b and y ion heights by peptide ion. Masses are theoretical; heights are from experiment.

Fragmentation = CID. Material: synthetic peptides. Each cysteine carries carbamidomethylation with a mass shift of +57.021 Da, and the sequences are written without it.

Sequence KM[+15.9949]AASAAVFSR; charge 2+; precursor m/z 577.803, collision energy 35
175.119|277 [y1+], 253.126|41 [b5++],
262.151|694 [y2+], 276.138|820 [b2+],
290.166|630 [y5++], 324.163|56 [b7++],
347.175|521 [b3+], 409.219|1718 [y3+],
418.212|657 [b4+], 440.238|24 [y9++],
447.231|198 [b9++], 490.747|547 [b10++],
505.244|1141 [b5+], 508.288|1193 [y4+],
513.755|2720 [y10++], 579.325|83 [y5+],
647.318|489 [b7+], 650.362|2156 [y6+],
737.394|5220 [y7+], 746.387|758 [b8+],
808.431|3757 [y8+], 879.468|9062 [y9+],
893.455|561 [b9+], 980.487|422 [b10+],
1026.504|10000 [y10+]

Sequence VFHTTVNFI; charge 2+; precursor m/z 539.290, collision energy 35
243.129|79 [b4++], 247.144|85 [b2+],
279.170|2008 [y2+], 343.187|19 [b6++],
384.203|331 [b3+], 393.213|870 [y3+],
400.208|268 [b7++], 416.222|251 [y7++],
473.743|10000 [b8++], 485.251|246 [b4+],
489.756|10 [y8++], 492.282|294 [y4+],
586.298|258 [b5+], 593.329|118 [y5+],
685.367|1462 [b6+], 694.377|193 [y6+],
799.410|2534 [b7+], 831.436|273 [y7+],
946.478|2717 [b8+], 978.504|6 [y8+]

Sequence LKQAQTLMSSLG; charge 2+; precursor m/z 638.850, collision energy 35
189.123|905 [y2+], 242.186|1010 [b2+],
276.155|926 [y3+], 363.187|2925 [y4+],
370.245|876 [b3+], 392.240|105 [b7++],
441.282|1746 [b4+], 494.228|4563 [y5+],
501.276|704 [b9++], 544.792|3135 [b10++],
569.341|6284 [b5+], 582.308|381 [y11++],
601.334|9990 [b11++], 607.312|2673 [y6+],
670.388|2524 [b6+], 708.360|4502 [y7+],
783.472|7158 [b7+], 836.418|1630 [y8+],
907.455|511 [y9+], 914.513|10000 [b8+],
1001.545|3669 [b9+], 1035.514|1730 [y10+],
1088.577|4080 [b10+], 1163.609|45 [y11+]

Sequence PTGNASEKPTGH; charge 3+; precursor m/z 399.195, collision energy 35
156.077|1136 [y1+], 199.108|1227 [b2+],
206.103|619 [y4++], 213.098|410 [y2+],
256.129|337 [b3+], 270.150|948 [y5++],
314.146|457 [y3+], 334.672|618 [y6++],
378.188|996 [y7++], 393.193|8638 [b8++],
411.199|2559 [y4+], 441.209|635 [b5+],
492.243|375 [b10++], 499.239|10000 [y10++],
528.241|364 [b6+], 539.294|1166 [y5+],
549.762|5913 [y11++], 657.284|800 [b7+],
668.336|165 [y6+], 755.368|549 [y7+],
785.379|314 [b8+], 826.405|79 [y8+],
997.470|133 [y10+]

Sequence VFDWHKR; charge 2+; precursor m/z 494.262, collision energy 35
175.119|1447 [y1+], 247.144|1392 [b2+],
303.214|1279 [y2+], 313.680|1923 [y4++],
343.158|99 [b5++], 362.171|1945 [b3+],
371.193|5342 [y5++], 440.273|2842 [y3+],
444.727|7446 [y6++], 548.250|120 [b4+],
626.352|4854 [y4+], 685.309|825 [b5+],
741.379|10000 [y5+], 813.404|2485 [b6+],
888.448|812 [y6+]